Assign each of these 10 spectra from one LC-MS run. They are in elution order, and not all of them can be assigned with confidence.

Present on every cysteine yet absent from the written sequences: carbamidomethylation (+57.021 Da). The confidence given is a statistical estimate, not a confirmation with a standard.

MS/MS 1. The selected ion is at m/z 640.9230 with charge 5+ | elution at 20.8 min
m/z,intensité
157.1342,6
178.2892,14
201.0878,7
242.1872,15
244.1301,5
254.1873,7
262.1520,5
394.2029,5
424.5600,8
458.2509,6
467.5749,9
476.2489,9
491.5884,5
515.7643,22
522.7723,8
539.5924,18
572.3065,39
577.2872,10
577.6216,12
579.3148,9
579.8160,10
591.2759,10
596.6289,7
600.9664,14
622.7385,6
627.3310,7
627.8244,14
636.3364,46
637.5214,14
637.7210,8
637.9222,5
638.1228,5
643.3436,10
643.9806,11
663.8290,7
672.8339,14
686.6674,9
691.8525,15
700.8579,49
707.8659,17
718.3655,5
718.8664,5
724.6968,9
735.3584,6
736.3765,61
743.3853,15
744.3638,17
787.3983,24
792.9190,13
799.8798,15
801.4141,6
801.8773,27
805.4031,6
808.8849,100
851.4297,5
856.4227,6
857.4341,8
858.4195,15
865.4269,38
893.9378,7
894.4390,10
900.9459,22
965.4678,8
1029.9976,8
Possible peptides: {"ELSHKLDHEPSAE(+14.02)EIAEQLDKPVDDVSR": 0.25, "other": 0.75}
Observed mass: 3199.579 Da
Assignments: 262.15 (y2 +SR) | 476.25 (y4 +DV) | 591.28 (y5 +D) | 787.40 (y7 +PV) | 394.20 (y7 2+) | 458.25 (y8 2+ +K) | 515.76 (y9 2+ +D) | 572.31 (y10 2+ +L) | 636.34 (y11 2+ +Q) | 424.56 (y11 3+) | 700.86 (y12 2+ +E) | 467.57 (y12 3+) | 736.38 (y13 2+ +A) | 792.92 (y14 2+ +I) | 857.43 (y15 2+ +E) | 672.83 (b12 2+) | 744.36 (b13 2+ +E(+14.02)) | 808.88 (b14 2+ +E) | 539.59 (b14 3+) | 865.43 (b15 2+ +I) | 577.29 (b15 3+) | 900.95 (b16 2+ +A) | 600.97 (b16 3+) | 965.47 (b17 2+ +E) | 643.98 (b17 3+) | 686.67 (b18 3+ +Q) | 805.40 (b21 3+ +LDK) | 627.33 (y11-H2O 2+) | 627.82 (y11-NH3 2+) | 691.85 (y12-H2O 2+) | 663.83 (b12-H2O 2+) | 735.36 (b13-H2O 2+) | 799.88 (b14-H2O 2+) | 856.42 (b15-H2O 2+) | 637.52 (p-NH3 5+) | 201.09 (int(AE)) | 242.19 (int(KL)) | 244.13 (int(DK)) | 577.62 (b15 3+ 13C) | 637.72 (p-NH3 5+ 13C) | 637.92 (p-NH3 5+ 13C2) | 638.12 (p-NH3 5+ 13C3)

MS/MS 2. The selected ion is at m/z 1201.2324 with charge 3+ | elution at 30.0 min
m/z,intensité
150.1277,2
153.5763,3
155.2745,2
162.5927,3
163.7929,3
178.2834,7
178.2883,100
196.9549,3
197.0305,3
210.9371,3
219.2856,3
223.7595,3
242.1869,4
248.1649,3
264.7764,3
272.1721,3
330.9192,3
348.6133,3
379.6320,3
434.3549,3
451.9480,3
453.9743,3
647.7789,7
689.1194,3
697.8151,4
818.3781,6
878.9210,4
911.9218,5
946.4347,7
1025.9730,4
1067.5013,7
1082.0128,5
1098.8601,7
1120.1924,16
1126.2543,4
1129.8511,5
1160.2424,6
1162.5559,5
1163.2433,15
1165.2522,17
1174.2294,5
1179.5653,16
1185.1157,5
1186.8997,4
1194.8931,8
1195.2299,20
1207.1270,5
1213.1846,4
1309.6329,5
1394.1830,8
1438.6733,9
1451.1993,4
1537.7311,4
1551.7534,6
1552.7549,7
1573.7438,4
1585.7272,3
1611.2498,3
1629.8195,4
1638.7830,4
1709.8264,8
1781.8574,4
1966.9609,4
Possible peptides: {"DKHM(+15.99)TADAAAHEVIEGQASALEELDDEYLKER picked at isotope +1": 0.60, "DKHM(+15.99)TADAAAHEVIEGQ(+0.98)ASALEELDDEYLKER": 0.20, "other": 0.20}
Observed mass: 3600.675 Da (M+1 peak)
Assignments for the leading candidate: 1067.50 (y8) | 1309.63 (y10 +EL) | 1438.67 (y11 +E) | 1551.75 (y12 +L) | 1709.83 (y14 +SA) | 1451.20 (y26 2+) | 1162.56 (y31 3+) | 647.78 (b12 2+) | 818.38 (b15 2+ +VIE) | 946.43 (b18 2+ +GQA) | 1082.01 (b21 2+ +SAL) | 1179.57 (p-CH4SO 3+) | 1194.89 (p-H2O 3+) | 1195.23 (p-NH3 3+) | 1552.75 (y12 13C)

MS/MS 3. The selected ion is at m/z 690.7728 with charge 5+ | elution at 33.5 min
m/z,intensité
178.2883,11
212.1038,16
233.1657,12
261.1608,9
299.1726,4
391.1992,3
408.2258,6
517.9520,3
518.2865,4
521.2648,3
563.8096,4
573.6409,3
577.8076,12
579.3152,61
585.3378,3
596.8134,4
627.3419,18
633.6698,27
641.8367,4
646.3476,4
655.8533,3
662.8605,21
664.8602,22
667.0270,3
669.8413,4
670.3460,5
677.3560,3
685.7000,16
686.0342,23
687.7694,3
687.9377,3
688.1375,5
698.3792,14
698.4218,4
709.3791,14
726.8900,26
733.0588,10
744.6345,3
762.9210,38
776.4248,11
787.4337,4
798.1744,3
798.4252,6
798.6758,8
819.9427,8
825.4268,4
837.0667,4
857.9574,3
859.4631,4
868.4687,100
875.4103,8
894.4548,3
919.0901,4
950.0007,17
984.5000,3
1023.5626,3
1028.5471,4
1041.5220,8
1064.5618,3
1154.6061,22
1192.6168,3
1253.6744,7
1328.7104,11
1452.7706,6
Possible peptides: unknown
Observed mass: 3448.828 Da

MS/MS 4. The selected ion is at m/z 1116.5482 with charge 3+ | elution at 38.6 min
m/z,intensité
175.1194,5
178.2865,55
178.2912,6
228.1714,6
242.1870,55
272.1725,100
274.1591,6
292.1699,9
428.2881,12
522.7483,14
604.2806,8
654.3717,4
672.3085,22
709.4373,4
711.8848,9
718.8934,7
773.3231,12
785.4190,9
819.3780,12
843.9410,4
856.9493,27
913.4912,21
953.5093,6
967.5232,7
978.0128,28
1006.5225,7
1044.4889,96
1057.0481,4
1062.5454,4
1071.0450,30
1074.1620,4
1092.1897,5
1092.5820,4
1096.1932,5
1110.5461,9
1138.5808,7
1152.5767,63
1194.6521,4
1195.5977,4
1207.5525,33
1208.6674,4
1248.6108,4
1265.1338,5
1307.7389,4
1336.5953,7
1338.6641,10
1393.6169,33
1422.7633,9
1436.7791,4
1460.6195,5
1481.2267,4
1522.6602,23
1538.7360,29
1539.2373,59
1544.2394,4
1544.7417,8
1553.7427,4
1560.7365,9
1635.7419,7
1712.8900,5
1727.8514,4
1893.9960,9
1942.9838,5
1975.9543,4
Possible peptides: {"VKPIRDEDGLAIDFE(+14.02)IEGEYPQFGNNDPR": 0.90}
Share of listed intensity explained: 73%
Taxon: Escherichia coli
Observed mass: 3346.623 Da
Assignments: 175.12 (y1 +R) | 272.17 (y2 +P) | 672.31 (y6) | 819.38 (y7 +F) | 1044.49 (y9 +PQ) | 522.75 (y9 2+) | 1207.55 (y10 +Y) | 604.28 (y10 2+) | 1336.60 (y11 +E) | 1393.62 (y12 +G) | 1522.66 (y13 +E) | 1635.74 (y14 +I) | 1560.74 (y27 2+) | 228.17 (b2 +VK) | 709.44 (b6) | 953.51 (b8 +ED) | 1194.65 (b11 +GLA) | 1307.74 (b12 +I) | 654.37 (b12 2+) | 1422.76 (b13 +D) | 711.88 (b13 2+) | 785.42 (b14 2+ +F) | 1712.89 (b15 +E(+14.02)) | 856.95 (b15 2+) | 913.49 (b16 2+ +I) | 978.01 (b17 2+ +E) | 1006.52 (b18 2+ +G) | 1071.05 (b19 2+ +E) | 1152.58 (b20 2+ +Y) | 1265.13 (b22 2+ +PQ) | 1338.66 (b23 2+ +F) | 1481.23 (b26 2+ +GNN) | 1538.74 (b27 2+ +D) | 1110.55 (p-H2O 3+) | 1539.24 (b27 2+ 13C)

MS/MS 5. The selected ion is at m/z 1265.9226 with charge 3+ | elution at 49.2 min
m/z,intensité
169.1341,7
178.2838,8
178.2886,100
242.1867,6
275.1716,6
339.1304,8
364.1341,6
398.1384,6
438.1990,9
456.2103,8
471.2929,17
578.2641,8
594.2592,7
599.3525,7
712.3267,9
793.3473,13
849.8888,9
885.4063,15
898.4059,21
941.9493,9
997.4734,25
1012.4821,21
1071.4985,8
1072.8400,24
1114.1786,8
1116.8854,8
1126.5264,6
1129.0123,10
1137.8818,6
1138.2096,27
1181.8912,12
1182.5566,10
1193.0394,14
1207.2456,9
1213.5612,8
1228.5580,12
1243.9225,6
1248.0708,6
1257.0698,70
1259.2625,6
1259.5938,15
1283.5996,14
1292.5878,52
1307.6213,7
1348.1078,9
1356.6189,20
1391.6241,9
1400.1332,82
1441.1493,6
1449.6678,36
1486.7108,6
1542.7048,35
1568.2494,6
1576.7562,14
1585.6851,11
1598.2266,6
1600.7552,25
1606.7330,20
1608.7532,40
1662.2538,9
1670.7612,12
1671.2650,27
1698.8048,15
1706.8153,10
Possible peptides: {"N(-17.03)GTTVQQWVSQAGAQDCVLALENESNPHNLGGMMR": 0.70, "other": 0.30}
Observed mass: 3794.746 Da
Assignments: 1012.48 (y9) | 1126.53 (y10 +N) | 1213.56 (y11 +S) | 1585.69 (y14 +ENE) | 793.35 (y14 2+) | 849.89 (y15 2+ +L) | 885.41 (y16 2+ +A) | 941.95 (y17 2+ +L) | 1071.50 (y19 2+ +CV) | 1129.01 (y20 2+ +D) | 1193.04 (y21 2+ +Q) | 1228.56 (y22 2+ +A) | 1257.07 (y23 2+ +G) | 1292.59 (y24 2+ +A) | 1356.62 (y25 2+ +Q) | 1400.13 (y26 2+ +S) | 1449.67 (y27 2+ +V) | 1542.70 (y28 2+ +W) | 1606.73 (y29 2+ +Q) | 1670.76 (y30 2+ +Q) | 456.21 (b5) | 712.33 (b7 +QQ) | 898.41 (b8 +W) | 997.47 (b9 +V) | 1283.60 (b12 +SQA) | 1248.07 (y23-H2O 2+) | 1348.11 (y25-NH3 2+) | 1391.62 (y26-NH3 2+) | 1441.15 (y27-NH3 2+) | 1598.23 (y29-NH3 2+) | 1662.25 (y30-NH3 2+) | 339.13 (b4-H2O) | 438.20 (b5-H2O) | 1671.27 (b32-H2O 2+)

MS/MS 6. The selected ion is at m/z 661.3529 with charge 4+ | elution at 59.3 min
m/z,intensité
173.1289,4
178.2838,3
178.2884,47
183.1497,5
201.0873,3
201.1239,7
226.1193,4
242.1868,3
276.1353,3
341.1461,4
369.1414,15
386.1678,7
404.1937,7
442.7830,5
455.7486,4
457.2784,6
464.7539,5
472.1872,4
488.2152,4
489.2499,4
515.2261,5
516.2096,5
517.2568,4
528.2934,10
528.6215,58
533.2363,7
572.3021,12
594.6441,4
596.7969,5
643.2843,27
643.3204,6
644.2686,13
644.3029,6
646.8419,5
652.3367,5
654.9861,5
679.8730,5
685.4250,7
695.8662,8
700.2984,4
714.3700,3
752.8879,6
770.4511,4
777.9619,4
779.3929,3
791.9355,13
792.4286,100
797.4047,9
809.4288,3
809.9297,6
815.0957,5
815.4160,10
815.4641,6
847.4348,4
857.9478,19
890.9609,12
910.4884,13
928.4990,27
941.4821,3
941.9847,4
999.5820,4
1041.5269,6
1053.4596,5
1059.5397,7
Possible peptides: {"LSLGDLDTLMPQDMIN(+0.98)AKPISAAVK": 0.90}
Share of listed intensity explained: 51%
Taxon: Escherichia coli
Observed mass: 2641.382 Da
Assignments: 685.43 (y7) | 442.78 (y9 2+ +AK) | 999.58 (y10 +N(+0.98)) | 679.87 (y13 2+ +DMI) | 792.43 (y15 2+ +PQ) | 528.62 (y15 3+) | 857.95 (y16 2+ +M) | 572.30 (y16 3+) | 201.12 (b2 +LS) | 714.37 (b7) | 815.42 (b8 +T) | 928.50 (b9 +L) | 1059.54 (b10 +M) | 457.28 (y5-H2O) | 797.40 (b8-H2O) | 910.49 (b9-H2O) | 1041.53 (b10-H2O) | 173.13 (a2) | 226.12 (int(PQ)) | 341.15 (int(PQD)) | 472.19 (int(MPQD)) | 488.22 (int(QDMI)) | 700.30 (int(PQDMIN(+0.98)))

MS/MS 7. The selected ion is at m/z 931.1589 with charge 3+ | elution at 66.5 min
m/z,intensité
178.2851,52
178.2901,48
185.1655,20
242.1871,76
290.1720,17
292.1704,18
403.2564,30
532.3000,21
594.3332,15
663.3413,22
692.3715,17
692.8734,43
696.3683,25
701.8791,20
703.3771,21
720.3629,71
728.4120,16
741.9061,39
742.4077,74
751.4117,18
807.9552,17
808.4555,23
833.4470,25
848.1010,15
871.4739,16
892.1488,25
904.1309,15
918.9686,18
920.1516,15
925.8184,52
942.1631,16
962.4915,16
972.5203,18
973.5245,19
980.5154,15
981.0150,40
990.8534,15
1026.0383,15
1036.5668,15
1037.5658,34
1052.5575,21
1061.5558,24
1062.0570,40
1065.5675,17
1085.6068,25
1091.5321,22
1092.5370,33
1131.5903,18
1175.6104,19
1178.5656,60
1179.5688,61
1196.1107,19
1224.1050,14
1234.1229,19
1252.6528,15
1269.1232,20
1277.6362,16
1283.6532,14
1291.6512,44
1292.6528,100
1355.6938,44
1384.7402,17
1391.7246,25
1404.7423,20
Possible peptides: {"KAMLQDIATLTGGTVISEEIGMELE(+14.02)K": 0.85, "other": 0.15}
Share of listed intensity explained: 29%
Taxon: Escherichia coli
Observed mass: 2790.455 Da
Assignments: 290.17 (y2 +E(+14.02)K) | 403.26 (y3 +L) | 532.30 (y4 +E) | 663.34 (y5 +M) | 720.36 (y6 +G) | 833.45 (y7 +I) | 962.49 (y8 +E) | 1091.53 (y9 +E) | 1178.57 (y10 +S) | 1291.65 (y11 +I) | 871.47 (b8) | 972.52 (b9 +T) | 1085.61 (b10 +L) | 692.37 (b14-H2O 2+) | 741.91 (b15-H2O 2+) | 973.52 (b9 13C) | 1179.57 (y10 13C)

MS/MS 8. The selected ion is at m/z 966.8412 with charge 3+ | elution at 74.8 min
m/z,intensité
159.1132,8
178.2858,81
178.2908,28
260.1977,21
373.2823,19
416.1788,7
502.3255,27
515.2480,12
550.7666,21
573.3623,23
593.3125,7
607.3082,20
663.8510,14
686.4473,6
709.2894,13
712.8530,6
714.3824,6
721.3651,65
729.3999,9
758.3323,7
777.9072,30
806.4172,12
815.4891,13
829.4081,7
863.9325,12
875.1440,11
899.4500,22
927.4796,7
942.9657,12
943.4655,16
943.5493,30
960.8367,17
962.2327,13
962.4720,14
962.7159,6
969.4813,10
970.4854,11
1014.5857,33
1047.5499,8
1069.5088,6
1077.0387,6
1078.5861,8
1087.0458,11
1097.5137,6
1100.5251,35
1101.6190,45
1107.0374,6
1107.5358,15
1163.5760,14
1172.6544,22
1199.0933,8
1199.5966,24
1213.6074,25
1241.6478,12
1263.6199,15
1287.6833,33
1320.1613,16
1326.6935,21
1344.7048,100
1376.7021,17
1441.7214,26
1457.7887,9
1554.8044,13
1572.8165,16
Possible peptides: {"SVNDVKADE(+14.02)QILDIGDASAQELAEILK": 0.85, "other": 0.15}
Share of listed intensity explained: 77%
Taxon: Escherichia coli
Observed mass: 2897.502 Da
Assignments: 260.20 (y2 +LK) | 373.28 (y3 +I) | 502.33 (y4 +E) | 573.36 (y5 +A) | 686.45 (y6 +L) | 815.49 (y7 +E) | 943.55 (y8 +Q) | 1014.59 (y9 +A) | 1101.62 (y10 +S) | 1172.65 (y11 +A) | 1287.68 (y12 +D) | 1344.70 (y13 +G) | 1457.79 (y14 +I) | 729.40 (y14 2+) | 1572.82 (y15 +D) | 416.18 (b4) | 515.25 (b5 +V) | 714.38 (b7 +KA) | 829.41 (b8 +D) | 1100.53 (b10 +E(+14.02)Q) | 550.77 (b10 2+) | 1213.61 (b11 +I) | 607.31 (b11 2+) | 1326.69 (b12 +L) | 663.85 (b12 2+) | 1441.72 (b13 +D) | 721.37 (b13 2+) | 1554.80 (b14 +I) | 777.91 (b14 2+) | 806.42 (b15 2+ +G) | 863.93 (b16 2+ +D) | 899.45 (b17 2+ +A) | 942.97 (b18 2+ +S) | 1107.04 (b21 2+ +AQE) | 1163.58 (b22 2+ +L) | 1199.09 (b23 2+ +A) | 1263.62 (b24 2+ +E) | 1320.16 (b25 2+ +I) | 1376.70 (b26 2+ +L) | 712.85 (b13-NH3 2+) | 969.48 (b19-H2O 2+) | 159.11 (a2) | 960.84 (p-H2O 3+) | 943.47 (b18 2+ 13C) | 1107.54 (b21 2+ 13C)

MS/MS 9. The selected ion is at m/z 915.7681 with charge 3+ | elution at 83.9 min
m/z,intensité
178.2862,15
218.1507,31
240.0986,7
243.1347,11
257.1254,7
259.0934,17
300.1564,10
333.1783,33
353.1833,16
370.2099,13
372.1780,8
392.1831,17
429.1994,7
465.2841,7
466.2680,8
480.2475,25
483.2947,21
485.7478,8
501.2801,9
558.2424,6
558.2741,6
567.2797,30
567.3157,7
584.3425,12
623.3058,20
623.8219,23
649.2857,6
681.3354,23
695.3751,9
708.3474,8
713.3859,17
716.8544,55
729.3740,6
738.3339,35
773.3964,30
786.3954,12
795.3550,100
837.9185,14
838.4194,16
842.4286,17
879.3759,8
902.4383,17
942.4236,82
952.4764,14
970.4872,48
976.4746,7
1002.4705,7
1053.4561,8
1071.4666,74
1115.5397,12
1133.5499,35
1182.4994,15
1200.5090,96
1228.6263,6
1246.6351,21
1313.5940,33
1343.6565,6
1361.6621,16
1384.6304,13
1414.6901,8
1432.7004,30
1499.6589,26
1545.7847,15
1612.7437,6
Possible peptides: {"QQILTEEQYLDALEEFGDE(+14.02)FDAK": 0.90}
Share of listed intensity explained: 77%
Taxon: Escherichia coli
Observed mass: 2744.282 Da
Assignments: 218.15 (y2 +AK) | 333.18 (y3 +D) | 480.25 (y4 +F) | 623.31 (y5 +E(+14.02)) | 738.33 (y6 +D) | 795.36 (y7 +G) | 942.42 (y8 +F) | 1071.47 (y9 +E) | 1200.51 (y10 +E) | 1313.59 (y11 +L) | 1384.63 (y12 +A) | 1499.66 (y13 +D) | 1612.74 (y14 +L) | 257.13 (b2 +QQ) | 370.21 (b3 +I) | 483.29 (b4 +L) | 584.34 (b5 +T) | 713.39 (b6 +E) | 842.43 (b7 +E) | 970.49 (b8 +Q) | 1133.55 (b9 +Y) | 1246.64 (b10 +L) | 1361.66 (b11 +D) | 1432.70 (b12 +A) | 1545.78 (b13 +L) | 1053.46 (y9-H2O) | 1182.50 (y10-H2O) | 240.10 (b2-NH3) | 353.18 (b3-NH3) | 465.28 (b4-H2O) | 466.27 (b4-NH3) | 567.32 (b5-NH3) | 695.38 (b6-H2O) | 952.48 (b8-H2O) | 1115.54 (b9-H2O) | 1228.63 (b10-H2O) | 1343.66 (b11-H2O) | 1414.69 (b12-H2O) | 243.13 (int(LE)) | 259.09 (int(EE)) | 300.16 (int(LDA)) | 372.18 (int(LEE)) | 392.18 (int(YLD)) | 429.20 (int(DALE))

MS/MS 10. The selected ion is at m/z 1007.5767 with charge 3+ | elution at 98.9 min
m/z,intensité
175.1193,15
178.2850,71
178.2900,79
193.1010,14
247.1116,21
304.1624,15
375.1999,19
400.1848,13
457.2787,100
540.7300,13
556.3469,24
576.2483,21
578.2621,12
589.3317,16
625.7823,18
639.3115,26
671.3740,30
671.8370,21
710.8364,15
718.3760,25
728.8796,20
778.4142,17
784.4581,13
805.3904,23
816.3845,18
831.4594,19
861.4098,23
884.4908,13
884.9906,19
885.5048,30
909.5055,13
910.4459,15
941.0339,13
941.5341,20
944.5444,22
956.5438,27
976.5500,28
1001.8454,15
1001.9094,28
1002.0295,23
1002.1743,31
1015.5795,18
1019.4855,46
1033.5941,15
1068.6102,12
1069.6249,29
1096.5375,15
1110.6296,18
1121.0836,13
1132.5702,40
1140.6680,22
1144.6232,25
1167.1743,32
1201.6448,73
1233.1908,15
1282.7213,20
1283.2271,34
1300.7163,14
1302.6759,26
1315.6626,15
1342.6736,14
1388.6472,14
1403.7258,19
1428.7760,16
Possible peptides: {"DKPIIVSCGSGVTAAVVLLALATLDVPNVK": 0.90}
Share of listed intensity explained: 37%
Taxon: Escherichia coli
Observed mass: 3019.708 Da
Assignments: 457.28 (y4) | 556.35 (y5 +V) | 671.37 (y6 +D) | 784.46 (y7 +L) | 885.50 (y8 +T) | 956.54 (y9 +A) | 1069.62 (y10 +L) | 1140.67 (y11 +A) | 728.88 (b15 2+) | 778.41 (b16 2+ +V) | 884.49 (b18 2+ +VL) | 941.03 (b19 2+ +L) | 976.55 (b20 2+ +A) | 1068.61 (b22 2+ +LA) | 1233.19 (b25 2+ +TLD) | 1282.72 (b26 2+ +V) | 1110.63 (b23-NH3 2+) | 1167.17 (b24-NH3 2+) | 1001.91 (p-NH3 3+) | 884.99 (b18 2+ 13C) | 941.53 (b19 2+ 13C) | 1283.23 (b26 2+ 13C)

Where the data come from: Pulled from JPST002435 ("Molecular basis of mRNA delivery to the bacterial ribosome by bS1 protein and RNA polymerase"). The sample comes from Escherichia coli. Conditions of this sample: fraction: peptide SEC fraction 6. Proteins were subjected to digestion with trypsin. MS instrument: Orbitrap Fusion Lumos | fragmentation: HCD.